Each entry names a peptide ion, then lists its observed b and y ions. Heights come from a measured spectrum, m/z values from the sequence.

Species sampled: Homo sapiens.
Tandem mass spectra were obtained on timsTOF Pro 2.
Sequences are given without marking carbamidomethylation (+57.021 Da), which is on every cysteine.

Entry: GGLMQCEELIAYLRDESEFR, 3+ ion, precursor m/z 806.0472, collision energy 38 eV
[
228.134 (35.5) = b3
322.187 (43.2) = y2
359.175 (56.8) = b4
451.230 (27.8) = y3
469.720 (31.4) = y7(2+)
487.233 (30.2) = b5
526.262 (40.8) = y8(2+)
538.262 (40.2) = y4
607.794 (16.6) = y9(2+)
643.312 (43.2) = y10(2+)
647.264 (27.8) = b6
667.305 (11.8) = y5
699.854 (42.6) = y11(2+)
756.396 (30.2) = y12(2+)
782.332 (14.2) = y6
820.918 (47.3) = y13(2+)
885.439 (44.4) = y14(2+)
965.454 (81.6) = y15(2+)
1018.433 (16.0) = b9
1029.484 (100.0) = y16(2+)
1051.517 (21.9) = y8
1095.004 (23.7) = y17(2+)
1131.517 (15.4) = b10
]

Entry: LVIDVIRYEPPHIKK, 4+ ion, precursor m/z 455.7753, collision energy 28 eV
[
275.208 (35.1) = y2
388.292 (100.0) = y3
525.351 (14.3) = y4
640.877 (66.2) = y10(2+)
719.456 (14.3) = y6
747.925 (15.6) = y12(2+)
1011.562 (13.0) = y8
]

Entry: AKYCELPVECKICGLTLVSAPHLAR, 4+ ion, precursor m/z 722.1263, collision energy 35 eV
[
297.180 (55.2) = y5(2+)
359.240 (49.0) = y3
363.203 (15.6) = b3
376.214 (22.9) = y7(2+)
425.748 (66.7) = y8(2+)
431.710 (45.8) = b7(2+)
482.290 (10.4) = y9(2+)
496.299 (26.0) = y4
532.814 (78.1) = y10(2+)
589.356 (69.8) = y11(2+)
593.352 (75.0) = y5
652.276 (53.1) = b5
664.389 (24.0) = y6
751.421 (100.0) = y7
754.424 (37.5) = y14(2+)
765.360 (45.8) = b6
850.489 (63.5) = y8
854.896 (30.2) = b14(2+)
898.487 (83.3) = y16(2+)
911.438 (45.8) = b15(2+)
961.481 (24.0) = b8
961.962 (37.5) = b16(2+)
963.573 (43.8) = y9
1018.504 (30.2) = b17(2+)
1061.069 (59.4) = y19(2+)
1064.621 (50.0) = y10
1068.039 (21.9) = b18(2+)
1090.524 (25.0) = b9
1111.555 (33.3) = b19(2+)
1250.554 (46.9) = b10
1394.757 (55.2) = y13
]

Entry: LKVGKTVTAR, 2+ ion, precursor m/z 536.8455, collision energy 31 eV
[
246.156 (89.1) = y2
341.255 (46.5) = b3
446.272 (45.6) = y4
547.320 (100.0) = y5
675.415 (35.6) = y6
732.436 (37.6) = y7
831.505 (50.5) = y8
959.600 (49.5) = y9
]

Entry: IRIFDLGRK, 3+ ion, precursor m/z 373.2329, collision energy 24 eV
[
270.192 (69.8) = b2
360.235 (100.0) = y3
383.277 (50.0) = b3
473.319 (55.8) = y4
486.293 (72.1) = b8(2+)
530.345 (39.5) = b4
588.346 (11.6) = y5
645.372 (60.4) = b5
]

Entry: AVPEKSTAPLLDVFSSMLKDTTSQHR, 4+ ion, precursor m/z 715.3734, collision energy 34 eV
[
486.746 (16.2) = y8(2+)
527.268 (75.0) = y4
543.289 (73.5) = y9(2+)
608.809 (57.4) = y10(2+)
612.335 (14.7) = b6
628.316 (36.8) = y5
652.325 (82.4) = y11(2+)
695.841 (77.9) = y12(2+)
729.364 (54.4) = y6
769.375 (17.7) = y13(2+)
784.420 (33.8) = b8
818.909 (100.0) = y14(2+)
844.391 (51.5) = y7
876.423 (32.3) = y15(2+)
932.965 (76.5) = y16(2+)
972.486 (33.8) = y8
994.557 (14.7) = b10
1038.033 (32.3) = y18(2+)
1073.552 (35.3) = y19(2+)
1085.570 (14.7) = y9
1296.160 (33.8) = y23(2+)
1321.736 (41.2) = b13
1390.674 (88.2) = y12
]